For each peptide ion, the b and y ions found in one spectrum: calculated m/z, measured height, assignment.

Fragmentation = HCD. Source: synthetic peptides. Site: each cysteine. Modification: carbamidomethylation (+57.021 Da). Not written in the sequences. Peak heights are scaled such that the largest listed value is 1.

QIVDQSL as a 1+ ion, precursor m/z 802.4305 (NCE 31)
m/z 132.102 intensidad 0.16 y1
m/z 242.150 intensidad 0.35 b2
m/z 347.193 intensidad 0.33 y3
m/z 456.245 intensidad 0.91 b4
m/z 584.304 intensidad 1.00 b5
m/z 671.336 intensidad 0.33 b6

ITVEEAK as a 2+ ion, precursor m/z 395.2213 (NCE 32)
m/z 147.113 intensidad 0.36 y1
m/z 215.139 intensidad 0.17 b2
m/z 218.150 intensidad 0.52 y2
m/z 347.193 intensidad 0.22 y3
m/z 476.235 intensidad 0.48 y4
m/z 575.304 intensidad 0.62 y5
m/z 676.351 intensidad 1.00 y6

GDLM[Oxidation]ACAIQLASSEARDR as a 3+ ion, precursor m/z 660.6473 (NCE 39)
m/z 173.056 intensidad 0.05 b2
m/z 175.119 intensidad 1.00 y1
m/z 259.146 intensidad 0.08 y4^2
m/z 286.140 intensidad 0.41 b3
m/z 290.146 intensidad 0.08 y2
m/z 433.175 intensidad 0.08 b4
m/z 446.218 intensidad 0.10 y8^2
m/z 502.760 intensidad 0.18 y9^2
m/z 517.284 intensidad 0.12 y4
m/z 566.789 intensidad 0.30 y10^2
m/z 623.331 intensidad 0.31 y11^2
m/z 658.849 intensidad 0.53 y12^2
m/z 733.359 intensidad 0.08 y6
m/z 738.865 intensidad 0.65 y13^2
m/z 774.383 intensidad 0.99 y14^2
m/z 820.391 intensidad 0.09 y7
m/z 847.901 intensidad 0.12 y15^2
m/z 891.428 intensidad 0.08 y8
m/z 1004.512 intensidad 0.08 y9

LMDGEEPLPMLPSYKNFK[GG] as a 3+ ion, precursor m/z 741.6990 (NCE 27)
m/z 245.132 intensidad 0.10 b2
m/z 261.156 intensidad 0.02 y1
m/z 360.159 intensidad 0.05 b3
m/z 408.224 intensidad 0.03 y2
m/z 499.259 intensidad 0.51 y7^2
m/z 546.223 intensidad 0.02 b5
m/z 555.801 intensidad 0.08 y8^2
m/z 650.362 intensidad 0.07 y4
m/z 669.847 intensidad 0.34 y10^2
m/z 675.265 intensidad 0.10 b6
m/z 772.318 intensidad 0.08 b7
m/z 774.916 intensidad 0.14 y12^2
m/z 813.425 intensidad 0.05 y5
m/z 839.437 intensidad 0.03 y13^2
m/z 851.415 intensidad 0.04 b15^2
m/z 885.402 intensidad 0.25 b8
m/z 900.457 intensidad 0.08 y6
m/z 932.469 intensidad 0.04 y15^2
m/z 982.455 intensidad 0.09 b9
m/z 989.983 intensidad 0.09 y16^2
m/z 997.510 intensidad 1.00 y7
m/z 1055.503 intensidad 0.06 y17^2
m/z 1110.594 intensidad 0.12 y8
m/z 1113.495 intensidad 0.19 b10
m/z 1226.580 intensidad 0.04 b11
m/z 1241.635 intensidad 0.03 y9
m/z 1338.688 intensidad 0.30 y10
m/z 1548.824 intensidad 0.02 y12

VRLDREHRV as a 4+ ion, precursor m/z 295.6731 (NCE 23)
m/z 206.127 intensidad 0.03 y3^2
m/z 232.802 intensidad 0.05 y5^3
m/z 256.177 intensidad 0.05 b2
m/z 274.187 intensidad 0.07 y2
m/z 302.835 intensidad 0.02 b7^3
m/z 308.839 intensidad 0.03 y7^3
m/z 320.698 intensidad 0.02 b5^2
m/z 348.699 intensidad 0.08 y5^2
m/z 354.869 intensidad 0.09 b8^3
m/z 360.872 intensidad 1.00 y8^3
m/z 385.219 intensidad 0.05 b6^2
m/z 406.212 intensidad 0.17 y6^2
m/z 411.246 intensidad 0.05 y3
m/z 453.749 intensidad 0.02 b7^2
m/z 462.754 intensidad 0.17 y7^2
m/z 484.288 intensidad 0.03 b4
m/z 540.289 intensidad 0.01 y4

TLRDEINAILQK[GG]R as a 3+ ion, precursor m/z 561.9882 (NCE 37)
m/z 175.119 intensidad 0.11 y1
m/z 215.139 intensidad 0.02 b2
m/z 308.158 intensidad 0.02 b5^2
m/z 329.703 intensidad 0.04 y4^2
m/z 364.701 intensidad 0.01 b6^2
m/z 371.240 intensidad 0.01 b3
m/z 417.257 intensidad 0.11 y2
m/z 421.722 intensidad 0.07 b7^2
m/z 457.241 intensidad 0.07 b8^2
m/z 486.267 intensidad 0.05 b4
m/z 545.315 intensidad 0.41 y3
m/z 615.310 intensidad 0.30 b5
m/z 658.399 intensidad 1.00 y4
m/z 728.394 intensidad 0.19 b6
m/z 771.484 intensidad 0.20 y5
m/z 913.474 intensidad 0.35 b8
m/z 956.564 intensidad 0.04 y7
m/z 1026.558 intensidad 0.06 b9

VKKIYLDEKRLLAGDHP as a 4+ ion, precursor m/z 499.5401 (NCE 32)
m/z 116.071 intensidad 1.00 y1
m/z 228.171 intensidad 0.17 b2
m/z 253.130 intensidad 0.09 y2
m/z 356.266 intensidad 0.06 b3
m/z 373.252 intensidad 0.02 b6^2
m/z 379.212 intensidad 0.19 y10^3
m/z 417.554 intensidad 0.03 y11^3
m/z 425.178 intensidad 0.07 y4
m/z 430.766 intensidad 0.05 b7^2
m/z 439.746 intensidad 0.03 y8^2
m/z 469.350 intensidad 0.11 b4
m/z 495.287 intensidad 0.14 b8^2
m/z 496.215 intensidad 0.10 y5
m/z 503.793 intensidad 0.21 y9^2
m/z 509.604 intensidad 0.04 y13^3
m/z 547.298 intensidad 0.08 y14^3
m/z 568.315 intensidad 0.32 y10^2
m/z 581.677 intensidad 0.10 b15^3
m/z 589.997 intensidad 0.60 y15^3
m/z 609.299 intensidad 0.03 y6
m/z 625.828 intensidad 0.44 y11^2
m/z 627.363 intensidad 0.20 b16^3
m/z 632.413 intensidad 0.05 b5
m/z 632.695 intensidad 0.36 y16^3
m/z 682.370 intensidad 0.23 y12^2
m/z 722.383 intensidad 0.04 y7
m/z 763.902 intensidad 0.49 y13^2
m/z 820.444 intensidad 0.26 y14^2
m/z 860.524 intensidad 0.09 b7
m/z 872.012 intensidad 0.29 b15^2
m/z 884.491 intensidad 0.09 y15^2

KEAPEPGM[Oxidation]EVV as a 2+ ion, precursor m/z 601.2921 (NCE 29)
m/z 118.086 intensidad 0.14 y1
m/z 217.155 intensidad 0.19 y2
m/z 258.145 intensidad 0.05 b2
m/z 329.182 intensidad 0.34 b3
m/z 346.197 intensidad 0.02 y3
m/z 355.179 intensidad 0.03 b7^2
m/z 426.235 intensidad 0.03 b4
m/z 428.697 intensidad 0.18 b8^2
m/z 493.218 intensidad 0.42 b9^2
m/z 542.753 intensidad 0.20 b10^2
m/z 555.277 intensidad 1.00 b5
m/z 647.307 intensidad 0.44 y6
m/z 652.330 intensidad 0.03 b6
m/z 709.352 intensidad 0.12 b7
m/z 776.349 intensidad 0.02 y7
m/z 856.387 intensidad 0.24 b8
m/z 873.402 intensidad 0.09 y8
m/z 944.439 intensidad 0.03 y9
m/z 985.430 intensidad 0.83 b9
m/z 1084.498 intensidad 0.12 b10

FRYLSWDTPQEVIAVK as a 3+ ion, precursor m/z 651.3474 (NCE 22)
m/z 147.113 intensidad 0.08 y1
m/z 246.181 intensidad 0.03 y2
m/z 304.177 intensidad 0.02 b2
m/z 317.218 intensidad 0.06 y3
m/z 427.221 intensidad 0.03 b6^2
m/z 430.302 intensidad 0.04 y4
m/z 442.266 intensidad 1.00 y8^2
m/z 484.735 intensidad 0.10 b7^2
m/z 492.790 intensidad 0.20 y9^2
m/z 529.371 intensidad 0.04 y5
m/z 535.259 intensidad 0.40 b8^2
m/z 580.324 intensidad 0.07 b4
m/z 583.785 intensidad 0.02 b9^2
m/z 643.343 intensidad 0.02 y11^2
m/z 647.814 intensidad 0.03 b10^2
m/z 658.413 intensidad 0.08 y6
m/z 667.356 intensidad 0.09 b5
m/z 712.336 intensidad 0.04 b11^2
m/z 761.870 intensidad 0.04 b12^2
m/z 786.472 intensidad 0.07 y7
m/z 818.412 intensidad 0.03 b13^2
m/z 853.436 intensidad 0.08 b6
m/z 853.930 intensidad 0.04 b14^2
m/z 883.525 intensidad 0.57 y8
m/z 903.465 intensidad 0.03 b15^2
m/z 968.462 intensidad 0.18 b7
m/z 984.572 intensidad 0.08 y9
m/z 1069.510 intensidad 0.36 b8
m/z 1099.599 intensidad 0.04 y10

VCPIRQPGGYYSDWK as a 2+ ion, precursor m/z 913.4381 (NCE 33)
m/z 147.113 intensidad 0.21 y1
m/z 260.106 intensidad 0.25 b2
m/z 333.192 intensidad 0.77 y2
m/z 448.219 intensidad 0.10 y3
m/z 535.251 intensidad 0.19 y4
m/z 626.344 intensidad 0.12 b5
m/z 698.314 intensidad 0.08 y5
m/z 754.403 intensidad 0.17 b6
m/z 783.889 intensidad 0.35 y13^2
m/z 863.904 intensidad 0.17 y14^2
m/z 965.499 intensidad 0.10 b9
m/z 1072.473 intensidad 0.17 y9
m/z 1128.562 intensidad 0.12 b10
m/z 1493.684 intensidad 1.00 b13
m/z 1566.770 intensidad 0.27 y13
m/z 1679.763 intensidad 0.06 b14

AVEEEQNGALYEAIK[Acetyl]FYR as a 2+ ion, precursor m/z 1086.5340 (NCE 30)
m/z 171.113 intensidad 0.36 b2
m/z 175.119 intensidad 0.26 y1
m/z 300.155 intensidad 0.43 b3
m/z 338.182 intensidad 0.26 y2
m/z 429.198 intensidad 0.16 b4
m/z 485.251 intensidad 0.53 y3
m/z 558.241 intensidad 0.07 b5
m/z 655.356 intensidad 0.70 y4
m/z 686.299 intensidad 0.05 b6
m/z 768.440 intensidad 0.27 y5
m/z 839.477 intensidad 0.50 y6
m/z 857.364 intensidad 0.05 b8
m/z 968.520 intensidad 0.60 y7
m/z 1041.485 intensidad 0.06 b10
m/z 1131.583 intensidad 1.00 y8
m/z 1244.667 intensidad 0.84 y9
m/z 1315.704 intensidad 0.18 y10
m/z 1372.726 intensidad 0.69 y11
m/z 1486.769 intensidad 0.43 y12
m/z 1614.828 intensidad 0.20 y13

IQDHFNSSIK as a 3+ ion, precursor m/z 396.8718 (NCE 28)
m/z 147.113 intensidad 1.00 y1
m/z 242.150 intensidad 0.13 b2
m/z 260.197 intensidad 0.19 y2
m/z 347.229 intensidad 0.13 y3
m/z 378.177 intensidad 0.03 b6^2
m/z 416.719 intensidad 0.74 y7^2
m/z 434.261 intensidad 0.26 y4
m/z 474.233 intensidad 0.65 y8^2
m/z 494.236 intensidad 0.13 b4
m/z 538.262 intensidad 0.55 y9^2
m/z 548.304 intensidad 0.48 y5
m/z 695.372 intensidad 0.84 y6
m/z 832.431 intensidad 0.29 y7
m/z 929.411 intensidad 0.06 b8
m/z 947.458 intensidad 0.03 y8